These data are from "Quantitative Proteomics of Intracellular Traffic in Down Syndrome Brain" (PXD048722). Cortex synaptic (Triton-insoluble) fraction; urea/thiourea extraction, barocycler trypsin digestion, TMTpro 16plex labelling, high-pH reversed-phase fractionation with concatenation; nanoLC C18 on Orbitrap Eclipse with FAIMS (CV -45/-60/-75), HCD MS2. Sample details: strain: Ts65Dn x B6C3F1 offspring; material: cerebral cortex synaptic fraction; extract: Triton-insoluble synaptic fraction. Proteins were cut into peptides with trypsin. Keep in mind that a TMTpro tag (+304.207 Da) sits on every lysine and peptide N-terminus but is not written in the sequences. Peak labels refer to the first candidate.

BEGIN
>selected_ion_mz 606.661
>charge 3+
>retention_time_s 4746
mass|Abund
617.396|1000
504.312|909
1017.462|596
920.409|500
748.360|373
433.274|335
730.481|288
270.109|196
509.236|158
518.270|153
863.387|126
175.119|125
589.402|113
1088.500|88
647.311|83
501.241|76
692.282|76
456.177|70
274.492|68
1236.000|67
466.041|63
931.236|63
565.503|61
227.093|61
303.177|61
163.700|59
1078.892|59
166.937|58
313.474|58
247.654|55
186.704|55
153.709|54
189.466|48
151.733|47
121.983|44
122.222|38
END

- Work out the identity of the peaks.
  175.119 is y1, 303.177 is y2, 518.270 is y4, 647.311 is y5, 748.360 is y6, 863.387 is y7, 920.409 is y8, 1017.462 is y9, 509.236 is y9 2+, 1088.500 is y10, 433.274 is b1, 504.312 is b2, 617.396 is b3, 730.481 is b4, 501.241 is y4-NH3, 589.402 is a3, 270.109 is int(PGD)

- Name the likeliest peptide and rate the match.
  QALIAPGDTESQQR (high, 99%)

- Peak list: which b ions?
  b1, b2, b3 and b4.

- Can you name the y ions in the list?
  y1, y2, y4, y5, y6, y7, y8, y9 and y10.

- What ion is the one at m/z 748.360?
  It is y6 at m/z 748.360: the last 6 residues (TESQQR), charge 1+.